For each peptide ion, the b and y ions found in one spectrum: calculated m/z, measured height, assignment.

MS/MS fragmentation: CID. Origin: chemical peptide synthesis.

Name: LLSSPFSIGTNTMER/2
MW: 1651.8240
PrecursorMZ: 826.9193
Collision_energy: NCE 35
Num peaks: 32
304.162 2 y2
314.207 2 b3
401.239 3 b4
404.685 1 y7 2+
435.202 3 y3
498.292 1 b5
504.743 1 y9 2+
536.250 6 y4
578.277 1 y10 2+
626.803 42 y11 2+
645.361 3 b6
650.293 6 y5
670.319 15 y12 2+
713.835 31 y13 2+
732.393 3 b7
751.340 12 y6
770.377 7 y14 2+
808.362 100 y7
845.477 5 b8
902.498 2 b9
921.446 13 y8
1003.546 1 b10
1008.478 16 y9
1117.589 3 b11
1155.546 3 y10
1218.636 2 b12
1252.599 32 y11
1339.631 4 y12
1349.677 1 b13
1426.663 9 y13
1478.720 2 b14
1539.747 1 y14

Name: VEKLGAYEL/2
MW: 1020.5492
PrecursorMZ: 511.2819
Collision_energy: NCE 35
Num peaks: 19
229.118 33 b2
261.145 6 y2
264.163 1 b5 2+
357.213 8 b3
381.213 3 b7 2+
397.226 1 y7 2+
424.208 13 y3
445.735 69 b8 2+
461.748 1 y8 2+
470.297 11 b4
495.245 4 y4
527.319 6 b5
552.266 6 y5
598.356 19 b6
665.350 25 y6
761.419 25 b7
793.445 100 y7
890.462 33 b8
922.488 16 y8

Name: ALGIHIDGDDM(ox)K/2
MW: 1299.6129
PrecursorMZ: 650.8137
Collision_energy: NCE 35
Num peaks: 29
185.128 3 b2
242.150 17 b3
294.148 39 y2
303.192 2 b6 2+
355.234 21 b4
389.216 6 b8 2+
405.171 50 y7 2+
409.175 37 y3
473.700 46 y8 2+
492.293 40 b5
504.243 56 b10 2+
524.202 6 y4
530.242 26 y9 2+
558.753 63 y10 2+
577.761 24 b11 2+
581.224 46 y5
605.377 67 b6
615.295 46 y11 2+
696.250 60 y6
720.404 43 b7
777.425 6 b8
809.335 52 y7
892.452 49 b9
946.393 100 y8
1007.479 72 b10
1059.478 8 y9
1116.499 18 y10
1154.515 22 b11
1229.583 1 y11

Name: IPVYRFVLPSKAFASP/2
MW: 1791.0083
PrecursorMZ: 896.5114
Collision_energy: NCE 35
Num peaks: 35
310.213 1 b3
421.208 1 y4
473.276 1 b4
492.245 1 y5
543.329 1 b9 2+
586.845 1 b10 2+
620.340 2 y6
629.377 3 b5
650.892 1 b11 2+
660.377 1 y12 2+
686.411 7 b12 2+
707.372 2 y7
741.909 1 y13 2+
759.945 10 b13 2+
776.445 2 b6
791.443 1 y14 2+
795.464 17 b14 2+
804.425 18 y8
838.980 58 b15 2+
839.969 19 y15 2+
875.514 39 b7
917.509 3 y9
988.598 100 b8
1016.578 1 y10
1085.651 3 b9
1163.646 1 y11
1172.683 3 b10
1300.778 5 b11
1319.747 1 y12
1371.815 3 b12
1482.810 1 y13
1518.883 1 b13
1581.879 1 y14
1589.920 1 b14
1678.932 1 y15

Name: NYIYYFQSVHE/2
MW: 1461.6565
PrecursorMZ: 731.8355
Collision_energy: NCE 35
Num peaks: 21
278.114 14 b2
285.119 9 y2
384.188 3 y3
391.198 49 b3
455.209 1 y7 2+
471.220 26 y4
554.261 13 b4
593.282 4 y9 2+
599.278 12 y5
658.309 8 b10 2+
674.814 3 y10 2+
717.324 15 b5
746.347 29 y6
864.393 9 b6
909.410 43 y7
992.451 21 b7
1072.473 100 y8
1079.483 3 b8
1178.552 5 b9
1185.557 45 y9
1315.611 1 b10

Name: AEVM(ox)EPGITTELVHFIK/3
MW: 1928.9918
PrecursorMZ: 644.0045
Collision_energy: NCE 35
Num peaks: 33
201.087 8 b2
260.197 1 y2
300.155 6 b3
378.742 1 y6 2+
407.265 2 y3
443.263 1 y7 2+
447.191 4 b4
493.787 2 y8 2+
544.311 8 y9 2+
544.324 8 y4
576.233 5 b5
629.364 1 y11 2+
673.286 1 b6
677.890 35 y12 2+
730.308 1 b7
742.411 30 y13 2+
756.477 1 y6
762.374 1 b14 2+
815.929 90 y14 2+
843.392 2 b8
865.463 100 y15 2+
885.519 1 y7
892.450 3 b16 2+
929.985 1 y16 2+
944.439 1 b9
986.567 1 y8
1045.487 1 b10
1087.615 2 y9
1174.530 1 b11
1257.720 1 y11
1287.614 1 b12
1354.773 1 y12
1483.816 1 y13

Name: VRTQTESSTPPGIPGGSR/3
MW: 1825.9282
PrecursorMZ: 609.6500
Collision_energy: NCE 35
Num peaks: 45
175.119 1 y1
237.127 2 y5 2+
256.177 1 b2
262.151 1 y2
293.669 1 y6 2+
319.172 1 y3
357.224 1 b3
358.190 1 b6 2+
370.706 2 y8 2+
376.194 1 y4
401.706 1 b7 2+
419.233 100 y9 2+
445.222 1 b8 2+
469.756 4 y10 2+
473.247 11 y5
485.283 1 b4
495.746 10 b9 2+
513.272 1 y11 2+
544.273 3 b10 2+
556.788 1 y12 2+
586.331 1 y6
592.799 1 b11 2+
621.310 1 y13 2+
643.352 1 y7
671.833 1 y14 2+
677.852 12 b13 2+
715.373 1 b6
726.378 1 b14 2+
735.863 1 y15 2+
740.405 9 y8
754.889 1 b15 2+
783.400 1 b16 2+
786.387 1 y16 2+
802.405 1 b7
826.916 1 b17 2+
837.458 25 y9
864.437 1 y17 2+
889.437 2 b8
938.505 1 y10
990.485 33 b9
1025.537 1 y11
1087.538 1 b10
1112.569 1 y12
1241.612 1 y13
1354.696 1 b13

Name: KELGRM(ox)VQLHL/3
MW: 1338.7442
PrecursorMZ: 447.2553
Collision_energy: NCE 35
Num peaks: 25
129.576 2 b2 2+
186.118 1 b3 2+
191.626 1 y3 2+
214.629 1 b4 2+
255.655 1 y4 2+
269.161 1 y2
292.679 1 b5 2+
305.190 1 y5 2+
371.229 1 b3
378.707 1 y6 2+
415.731 1 b7 2+
428.250 1 b4
456.758 1 y7 2+
510.303 16 y4
584.352 1 b5
606.332 100 y10 2+
609.372 1 y5
731.387 1 b6
756.407 1 y6
830.455 2 b7
912.508 1 y7
958.514 1 b8
969.530 1 y8
1071.598 1 b9
1082.614 1 y9

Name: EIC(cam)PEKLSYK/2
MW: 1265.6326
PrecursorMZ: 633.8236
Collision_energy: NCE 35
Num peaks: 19
243.134 3 b2
310.176 6 y2
379.181 1 b6 2+
384.219 1 y6 2+
397.208 8 y3
403.165 10 b3
432.745 7 y7 2+
510.292 9 y4
512.760 85 y8 2+
569.302 25 y9 2+
638.387 4 y5
757.355 1 b6
767.430 2 y6
864.483 100 y7
870.439 3 b7
957.471 4 b8
1024.513 27 y8
1120.534 6 b9
1137.597 1 y9

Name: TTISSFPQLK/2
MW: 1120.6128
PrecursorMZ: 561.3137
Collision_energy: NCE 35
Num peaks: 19
203.103 19 b2
260.197 2 y2
316.187 5 b3
360.208 1 y6 2+
388.255 2 y3
403.219 12 b4
460.266 45 y8 2+
485.308 53 y4
490.251 5 b5
510.790 3 y9 2+
632.377 34 y5
637.319 9 b6
719.409 44 y6
734.372 1 b7
806.441 100 y7
862.430 2 b8
919.525 71 y8
975.515 7 b9
1020.572 1 y9

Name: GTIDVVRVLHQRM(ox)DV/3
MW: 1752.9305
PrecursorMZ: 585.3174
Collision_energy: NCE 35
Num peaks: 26
233.113 1 y2
272.160 2 b3
371.216 4 b7 2+
380.149 1 y3
387.187 4 b4
401.187 4 y6 2+
420.751 2 b8 2+
477.293 2 b9 2+
486.256 17 b5
507.263 2 y8 2+
536.250 6 y4
545.822 7 b10 2+
609.851 2 b11 2+
634.848 26 y10 2+
664.308 6 y5
684.382 25 y11 2+
741.896 100 y12 2+
761.420 1 b13 2+
798.438 41 y13 2+
801.367 9 y6
818.933 3 b14 2+
840.494 4 b8
914.451 1 y7
953.578 4 b9
1013.520 1 y8
1090.637 1 b10

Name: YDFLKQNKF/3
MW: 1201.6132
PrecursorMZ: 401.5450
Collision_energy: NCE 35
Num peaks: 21
166.086 3 y1
268.645 1 y4 2+
279.098 23 b2
294.181 1 y2
332.692 6 y5 2+
334.176 1 b5 2+
389.235 15 y6 2+
408.224 1 y3
426.166 3 b3
455.227 1 b7 2+
462.769 100 y7 2+
519.274 5 b8 2+
520.282 69 y8 2+
536.283 3 y4
539.250 1 b4
664.378 2 y5
667.345 1 b5
777.462 1 y6
795.404 1 b6
909.446 1 b7
1039.557 1 y8

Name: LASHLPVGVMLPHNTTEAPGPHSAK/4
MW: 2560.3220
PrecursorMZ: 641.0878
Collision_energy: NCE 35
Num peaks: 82
185.128 5 b2
199.443 1 y6 3+
205.113 1 b4 2+
218.150 2 y2
231.794 1 y7 3+
255.473 1 y8 3+
270.150 3 y5 2+
272.160 1 b3
298.661 2 y6 2+
305.182 3 y3
310.182 57 b6 2+
332.170 100 y10 3+
347.188 62 y7 2+
359.716 1 b7 2+
382.706 17 y8 2+
388.227 4 b8 2+
403.867 2 y12 3+
409.219 5 b4
437.761 11 b9 2+
442.241 4 y4
447.227 4 y9 2+
451.588 2 b13 3+
481.904 13 y14 3+
489.603 5 b14 3+
497.751 2 y10 2+
503.281 15 b10 2+
519.599 8 y15 3+
522.303 18 b5
523.285 10 b15 3+
539.294 13 y5
548.275 8 y11 2+
559.823 20 b11 2+
563.279 15 y16 3+
596.302 21 y17 3+
596.315 21 y6
605.297 11 y12 2+
608.350 6 b12 2+
615.309 9 y18 3+
619.356 11 b6
623.661 68 b18 3+
648.332 1 y19 3+
673.826 7 y13 2+
675.019 30 b20 3+
676.879 4 b13 2+
680.683 36 y20 3+
693.368 72 y7
707.370 2 b21 3+
718.377 15 y21 3+
718.425 15 b7
722.352 66 y14 2+
733.900 6 b14 2+
764.064 13 y22 3+
764.405 13 y8
775.446 14 b8
778.894 11 y15 2+
782.067 6 b23 3+
784.424 9 b15 2+
793.074 6 y23 3+
805.746 9 b24 3+
816.753 3 y24 3+
834.948 6 b16 2+
844.415 45 y16 2+
874.515 19 b9
893.448 7 y9
899.469 78 b17 2+
922.460 23 y18 2+
934.988 58 b18 2+
971.994 1 y19 2+
983.514 2 b19 2+
994.495 1 y10
1005.555 12 b10
1020.520 3 y20 2+
1060.552 1 b21 2+
1077.062 1 y21 2+
1095.543 1 y11
1118.639 8 b11
1145.592 1 y22 2+
1172.597 1 b23 2+
1209.586 1 y12
1224.626 1 y24 2+
1352.751 1 b13
1443.698 1 y14